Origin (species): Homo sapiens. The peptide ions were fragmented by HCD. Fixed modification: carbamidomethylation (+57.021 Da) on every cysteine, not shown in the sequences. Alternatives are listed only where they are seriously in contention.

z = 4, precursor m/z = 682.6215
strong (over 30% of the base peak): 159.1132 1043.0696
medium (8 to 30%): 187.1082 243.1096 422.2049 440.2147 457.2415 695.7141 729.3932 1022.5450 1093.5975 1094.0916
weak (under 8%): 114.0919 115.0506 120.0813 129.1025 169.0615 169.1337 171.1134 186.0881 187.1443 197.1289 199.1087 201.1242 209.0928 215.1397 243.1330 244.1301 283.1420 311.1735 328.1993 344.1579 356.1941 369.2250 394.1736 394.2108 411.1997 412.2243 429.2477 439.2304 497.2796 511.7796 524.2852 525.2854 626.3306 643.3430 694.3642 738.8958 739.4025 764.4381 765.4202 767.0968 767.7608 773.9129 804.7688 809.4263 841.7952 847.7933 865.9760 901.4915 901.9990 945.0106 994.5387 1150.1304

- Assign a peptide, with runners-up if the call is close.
  SVGGQLTPVSALAASTHKPWLEQPPR
Confidence: almost certain, 99%

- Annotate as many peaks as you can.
  369.2250 y3, 497.2796 y4, 626.3306 y5, 739.4025 y6, 1022.5450 y8, 511.7796 y8++, 773.9129 y13++, 809.4263 y14++, 865.9760 y15++, 901.4915 y16++, 945.0106 y17++, 994.5387 y18++, 1043.0696 y19++, 695.7141 y19+++, 1093.5975 y20++, 729.3932 y20+++, 1150.1304 y21++, 767.0968 y21+++, 847.7933 y24+++, 187.1082 b2, 244.1301 b3, 643.3430 b7, 901.9990 b19++, 283.1420 b4-H2O, 411.1997 b5-H2O, 524.2852 b6-H2O, 159.1132 a2, 115.0506 int GG, 169.1337 int PV-CO, 171.1134 int TP-CO, 186.0881 int GQ, 187.1443 int LT-CO, 197.1289 int PV, 199.1087 int TP, 215.1397 int LT, 243.1096 int GGQ, 243.1330 int LE, 356.1941 int GGQL, 1094.0916 y20++ M+1

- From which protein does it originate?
  Tectonin beta-propeller repeat-containing protein 2 (TECPR2, O15040), residues 720 to 745.

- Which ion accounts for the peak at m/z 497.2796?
  What appears at m/z 497.2796 is y4, namely the last 4 residues (QPPR), charge 1+.

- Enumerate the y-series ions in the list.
  y3, y4, y5, y6, y8, y13, y14, y15, y16, y17, y18, y19, y20, y21 and y24.

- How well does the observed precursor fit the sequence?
  The deviation from the calculated m/z of 682.6199 is +2.4 ppm.